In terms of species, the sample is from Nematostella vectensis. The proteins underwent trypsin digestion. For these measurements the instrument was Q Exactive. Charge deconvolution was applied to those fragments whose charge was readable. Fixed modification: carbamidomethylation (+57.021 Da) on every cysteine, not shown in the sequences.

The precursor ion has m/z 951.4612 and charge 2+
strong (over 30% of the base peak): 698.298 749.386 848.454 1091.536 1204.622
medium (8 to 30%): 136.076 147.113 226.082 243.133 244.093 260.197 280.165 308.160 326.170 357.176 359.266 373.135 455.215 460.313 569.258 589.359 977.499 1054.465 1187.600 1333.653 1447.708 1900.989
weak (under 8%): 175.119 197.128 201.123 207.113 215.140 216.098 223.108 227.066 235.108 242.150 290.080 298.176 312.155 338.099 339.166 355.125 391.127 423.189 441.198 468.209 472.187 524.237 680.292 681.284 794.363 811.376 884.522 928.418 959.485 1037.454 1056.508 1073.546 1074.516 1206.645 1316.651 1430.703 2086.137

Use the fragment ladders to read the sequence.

The precursor, m/z 951.4612 with charge state 2+, has neutral mass 1900.908 Da.

y ladder as read from the C-terminus, with water plus a proton (19.018) as the base:
y1 147.113: +128.095 = K
y2 260.197: +113.084 = L/I
y3 359.266: +99.069 = V
y4 460.313: +101.047 = T
y5 589.359: +129.046 = E
y6 749.386: +160.027 = C(+57.02)
y7 848.454: +99.068 = V
y8 977.499: +129.045 = E
y9 1091.536: +114.037 = N
y10 1204.622: +113.086 = L/I
y11 1333.653: +129.031 = E
y12 1447.708: +114.055 = N
Gap between the last y ion and the whole peptide (MH+): 454.21 = residues left unassigned

b-ion series, N-terminus onward, starting at 1.007 (a proton):
b ion 326.170: +325.163 = residues left unassigned
b ion 455.215: +129.045 = E
b ion 569.258: +114.043 = N
b ion 698.298: +129.040 = E
b ion 811.376: +113.078 = L/I
b ion 1054.465: +243.089 = a gap that could be D + Q, or E + N, or G + W

Combined: [325.163]ENELNEVCETVLK. These steps give only the mass of each gap. L stands for leucine or isoleucine, which have the same mass.

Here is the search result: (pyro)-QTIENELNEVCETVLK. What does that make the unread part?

325.163: (pyro)-QTI, 325.164 by calculation
Calculated mass 1900.909 Da; observed 1900.908 Da.

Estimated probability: 0.99
Matched peaks:
y1 147.113
internal TI-H2O 197.128
internal TV 201.123
internal TI 215.140
internal EN-CO 216.098
internal EN-H2O 226.082
internal IE 243.133
internal EN 244.093
y2 260.197
internal CE 290.080
a3 298.176
b3-H2O 308.160
b3 326.170
internal IEN-H2O 339.166
internal ENE-H2O 355.125
internal IEN 357.176
y3 359.266
internal ENE 373.135
internal CET 391.127
b4 455.215
y4 460.313
b5 569.258
y5 589.359
b6-H2O 680.292
b6 698.298
y6 749.386
b7-NH3 794.363
b7 811.376
y7 848.454
y8-H2O 959.485
y8 977.499
b9 1054.465
y9-NH3 1074.516
y9 1091.536
y10-NH3 1187.600
y10 1204.622
y11-NH3 1316.651
y11 1333.653
y12 1447.708